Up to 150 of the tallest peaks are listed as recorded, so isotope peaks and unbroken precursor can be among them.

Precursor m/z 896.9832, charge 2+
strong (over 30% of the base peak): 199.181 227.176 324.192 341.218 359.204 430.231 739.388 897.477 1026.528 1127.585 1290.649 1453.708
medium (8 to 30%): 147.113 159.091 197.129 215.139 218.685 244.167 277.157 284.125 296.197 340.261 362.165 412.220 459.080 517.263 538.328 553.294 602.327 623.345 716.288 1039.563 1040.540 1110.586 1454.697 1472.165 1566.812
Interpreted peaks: y3 359.204, y6 602.327, y7 739.388, y10 1026.528, y11 1127.585, y12 1290.649, y13 1453.708, y14 1566.812, b2 227.176, b3 340.261, a2 199.181, internal VP 197.129, internal IY 277.157
Call: LLIYYTSSLHSGVPSR
Probability correct: 99%
Monoisotopic mass: 1791.9519 Da
Precursor error: -0.0 ppm
Intensity explained: 50%
Cleavages seen: 8 of 15
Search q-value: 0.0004
Observed mass: 1791.952 Da

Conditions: Organisms in this study: Homo sapiens and Mus musculus. Sample details: material: testis lysate; treatment: anti-WSB2 pull-down. The protein sample was treated with trypsin for digestion. The instrument in this experiment was Orbitrap Fusion Lumos. Fragments with a clear isotope pattern were recalculated as singly charged ions.